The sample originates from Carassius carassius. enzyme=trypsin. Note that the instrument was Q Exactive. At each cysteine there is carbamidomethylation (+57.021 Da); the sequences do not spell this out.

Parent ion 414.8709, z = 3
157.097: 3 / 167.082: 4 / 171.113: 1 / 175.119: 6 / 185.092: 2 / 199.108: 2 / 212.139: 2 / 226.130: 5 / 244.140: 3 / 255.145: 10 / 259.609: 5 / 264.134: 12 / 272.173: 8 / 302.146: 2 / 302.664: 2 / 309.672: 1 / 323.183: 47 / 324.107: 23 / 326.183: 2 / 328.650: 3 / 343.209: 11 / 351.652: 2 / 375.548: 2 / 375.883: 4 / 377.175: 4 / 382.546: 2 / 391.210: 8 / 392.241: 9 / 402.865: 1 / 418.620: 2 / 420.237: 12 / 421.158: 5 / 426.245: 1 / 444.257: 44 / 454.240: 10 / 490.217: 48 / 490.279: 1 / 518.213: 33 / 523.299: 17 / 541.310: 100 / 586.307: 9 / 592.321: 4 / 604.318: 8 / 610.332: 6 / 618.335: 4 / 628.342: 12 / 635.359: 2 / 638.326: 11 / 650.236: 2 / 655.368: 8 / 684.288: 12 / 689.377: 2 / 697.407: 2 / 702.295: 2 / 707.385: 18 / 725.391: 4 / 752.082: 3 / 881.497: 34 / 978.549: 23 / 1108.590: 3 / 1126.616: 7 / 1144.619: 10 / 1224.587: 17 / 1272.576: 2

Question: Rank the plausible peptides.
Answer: RS(ph)PPPSPTAPR
Posterior probability: 99%

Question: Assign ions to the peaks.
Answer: 175.119 = y1; 272.173 = y2; 343.209 = y3; 444.257 = y4; 541.310 = y5; 628.342 = y6; 725.391 = y7; 324.107 = b2; 421.158 = b3; 518.213 = b4; 259.609 = b4^2; 702.295 = b6; 351.652 = b6^2; 255.145 = y2-NH3; 326.183 = y3-NH3; 426.245 = y4-H2O; 523.299 = y5-H2O; 610.332 = y6-H2O; 707.385 = y7-H2O; 226.130 = b2-H3PO4; 323.183 = b3-H3PO4; 420.237 = b4-H3PO4; 604.318 = b6-H3PO4; 684.288 = b6-H2O; 302.664 = b6-H3PO4^2; 490.217 = a4; 157.097 = int. PS-CO; 167.082 = int. PS-H2O; 171.113 = int. PT-CO; 185.092 = int. PS; 199.108 = int. PT